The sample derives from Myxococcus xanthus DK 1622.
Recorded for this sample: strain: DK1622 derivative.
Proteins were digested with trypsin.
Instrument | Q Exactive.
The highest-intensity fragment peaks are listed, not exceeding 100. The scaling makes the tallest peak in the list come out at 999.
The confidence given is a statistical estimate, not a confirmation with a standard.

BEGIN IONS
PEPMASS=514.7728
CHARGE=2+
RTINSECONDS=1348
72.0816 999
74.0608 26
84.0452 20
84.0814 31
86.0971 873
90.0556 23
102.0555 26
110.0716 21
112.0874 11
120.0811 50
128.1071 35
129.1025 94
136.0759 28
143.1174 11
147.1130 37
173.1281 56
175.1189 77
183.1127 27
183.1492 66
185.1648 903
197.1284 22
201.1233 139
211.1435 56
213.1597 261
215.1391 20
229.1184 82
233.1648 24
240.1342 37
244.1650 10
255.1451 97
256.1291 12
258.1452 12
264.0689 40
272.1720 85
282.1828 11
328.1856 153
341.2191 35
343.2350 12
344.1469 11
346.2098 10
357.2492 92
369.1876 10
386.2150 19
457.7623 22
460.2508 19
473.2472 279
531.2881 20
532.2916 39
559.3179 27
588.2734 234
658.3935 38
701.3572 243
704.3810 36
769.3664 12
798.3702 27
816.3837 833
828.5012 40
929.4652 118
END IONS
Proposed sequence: VLDLDSNPR, probability 99%
Elemental formula: C43H73N13O16 | Theoretical neutral mass: 1027.5298 Da | Species: Myxococcus xanthus
Assignments: 175.1189 y1, 272.1720 y2, 386.2150 y3, 473.2472 y4, 588.2734 y5, 701.3572 y6, 816.3837 y7, 929.4652 y8, 213.1597 b2, 328.1856 b3, 255.1451 y2-NH3, 369.1876 y3-NH3, 798.3702 y7-H2O, 185.1648 a2, 201.1233 internal LD-CO, 229.1184 internal LD, 344.1469 internal DLD, 72.0816 immonium V, 86.0971 immonium L/I, 112.0874 immonium R-NH3